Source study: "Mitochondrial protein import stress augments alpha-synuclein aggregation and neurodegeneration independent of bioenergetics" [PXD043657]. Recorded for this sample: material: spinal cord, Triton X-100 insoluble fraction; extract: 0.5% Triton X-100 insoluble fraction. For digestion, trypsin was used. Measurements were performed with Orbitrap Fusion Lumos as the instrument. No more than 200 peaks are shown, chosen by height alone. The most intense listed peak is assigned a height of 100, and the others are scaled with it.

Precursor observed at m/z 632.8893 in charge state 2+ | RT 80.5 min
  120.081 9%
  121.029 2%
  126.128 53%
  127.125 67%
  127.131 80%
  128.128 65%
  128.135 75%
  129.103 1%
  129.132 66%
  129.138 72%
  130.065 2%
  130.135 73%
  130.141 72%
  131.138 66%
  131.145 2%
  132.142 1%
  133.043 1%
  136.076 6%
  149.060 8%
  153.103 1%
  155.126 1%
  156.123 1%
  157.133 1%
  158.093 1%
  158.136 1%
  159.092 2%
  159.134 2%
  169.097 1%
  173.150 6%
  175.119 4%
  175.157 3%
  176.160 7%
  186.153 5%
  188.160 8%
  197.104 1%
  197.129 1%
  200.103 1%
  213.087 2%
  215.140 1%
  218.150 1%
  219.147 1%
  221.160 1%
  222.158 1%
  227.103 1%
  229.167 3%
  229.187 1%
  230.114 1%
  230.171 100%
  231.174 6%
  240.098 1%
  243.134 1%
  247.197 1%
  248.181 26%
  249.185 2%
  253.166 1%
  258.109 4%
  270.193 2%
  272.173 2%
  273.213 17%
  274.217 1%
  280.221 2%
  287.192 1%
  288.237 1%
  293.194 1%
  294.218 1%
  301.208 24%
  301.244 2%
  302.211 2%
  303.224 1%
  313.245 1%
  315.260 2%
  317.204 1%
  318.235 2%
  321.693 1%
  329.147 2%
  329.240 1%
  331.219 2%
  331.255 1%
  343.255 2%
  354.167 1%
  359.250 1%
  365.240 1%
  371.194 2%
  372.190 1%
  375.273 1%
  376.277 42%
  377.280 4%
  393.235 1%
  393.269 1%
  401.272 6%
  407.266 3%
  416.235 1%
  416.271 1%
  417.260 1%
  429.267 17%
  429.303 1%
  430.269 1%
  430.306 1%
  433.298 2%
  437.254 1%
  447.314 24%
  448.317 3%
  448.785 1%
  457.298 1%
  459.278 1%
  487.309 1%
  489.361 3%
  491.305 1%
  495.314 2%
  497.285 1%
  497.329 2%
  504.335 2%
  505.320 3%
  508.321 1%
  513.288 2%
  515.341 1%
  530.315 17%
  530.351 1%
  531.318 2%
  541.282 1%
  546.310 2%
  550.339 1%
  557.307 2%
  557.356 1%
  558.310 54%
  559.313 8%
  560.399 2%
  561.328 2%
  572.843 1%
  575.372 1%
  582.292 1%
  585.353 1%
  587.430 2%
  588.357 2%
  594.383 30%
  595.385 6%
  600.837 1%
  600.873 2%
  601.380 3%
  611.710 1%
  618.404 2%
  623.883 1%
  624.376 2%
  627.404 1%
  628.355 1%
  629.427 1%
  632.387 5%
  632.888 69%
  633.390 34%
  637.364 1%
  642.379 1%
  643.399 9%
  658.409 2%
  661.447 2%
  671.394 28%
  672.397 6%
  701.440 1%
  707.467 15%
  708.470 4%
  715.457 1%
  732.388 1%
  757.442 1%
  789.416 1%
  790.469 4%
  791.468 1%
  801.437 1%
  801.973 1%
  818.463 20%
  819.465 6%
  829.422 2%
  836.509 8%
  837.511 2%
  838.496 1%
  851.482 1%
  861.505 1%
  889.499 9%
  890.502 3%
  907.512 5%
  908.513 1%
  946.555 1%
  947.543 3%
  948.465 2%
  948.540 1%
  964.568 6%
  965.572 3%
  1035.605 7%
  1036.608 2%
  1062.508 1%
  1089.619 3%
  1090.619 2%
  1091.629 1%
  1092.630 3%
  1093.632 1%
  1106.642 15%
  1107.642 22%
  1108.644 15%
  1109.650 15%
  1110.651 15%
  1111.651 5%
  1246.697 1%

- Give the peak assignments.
  m/z 376.277: y1
m/z 447.314: y2
m/z 594.383: y3
m/z 707.467: y4
m/z 836.509: y5
m/z 964.568: y6
m/z 301.208: b1
m/z 429.267: b2
m/z 558.310: b3
m/z 671.394: b4
m/z 818.463: b5
m/z 889.499: b6
m/z 359.250: y1-NH3
m/z 429.303: y2-H2O
m/z 946.555: y6-H2O
m/z 947.543: y6-NH3
m/z 541.282: b3-NH3
m/z 801.437: b5-NH3
m/z 273.213: a1
m/z 401.272: a2
m/z 530.315: a3
m/z 643.399: a4
m/z 790.469: a5
m/z 861.505: a6
m/z 623.883: prec-H2O^2+
m/z 624.376: prec-NH3^2+
m/z 632.888: prec^2+
m/z 215.140: int. EI-CO
m/z 230.114: int. QE-CO
m/z 240.098: int. QE-H2O
m/z 243.134: int. EI
m/z 258.109: int. QE
m/z 371.194: int. QEI
m/z 120.081: imm(F)
m/z 230.171: cleaved tag
m/z 126.128: reporter ion
m/z 127.125: reporter ion
m/z 127.131: reporter ion
m/z 128.128: reporter ion
m/z 128.135: reporter ion
m/z 129.132: reporter ion
m/z 129.138: reporter ion
m/z 130.135: reporter ion
m/z 130.141: reporter ion
m/z 131.138: reporter ion
m/z 131.145: reporter ion
m/z 132.142: reporter ion iso1
m/z 231.174: cleaved tag iso1
m/z 274.217: a1 iso1
m/z 302.211: b1 iso1
m/z 377.280: y1 iso1
m/z 430.269: b2 iso1
m/z 448.317: y2 iso1
m/z 531.318: a3 iso1
m/z 559.313: b3 iso1
m/z 595.385: y3 iso1
m/z 633.390: prec^2+ iso1
m/z 672.397: b4 iso1
m/z 708.470: y4 iso1
m/z 791.468: a5 iso1
m/z 819.465: b5 iso1
m/z 837.511: y5 iso1
m/z 890.502: b6 iso1
m/z 948.540: y6-NH3 iso1
m/z 965.572: y6 iso1

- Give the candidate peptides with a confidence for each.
  (tmt)-AQEIFAK(tmt) (prob. 0.99)

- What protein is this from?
  Voltage-dependent calcium channel subunit alpha-2/delta-1 (Cacna2d1, O08532), residues 369 to 375.

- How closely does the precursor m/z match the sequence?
  theoretical_mz=632.8869; error=+3.8 ppm.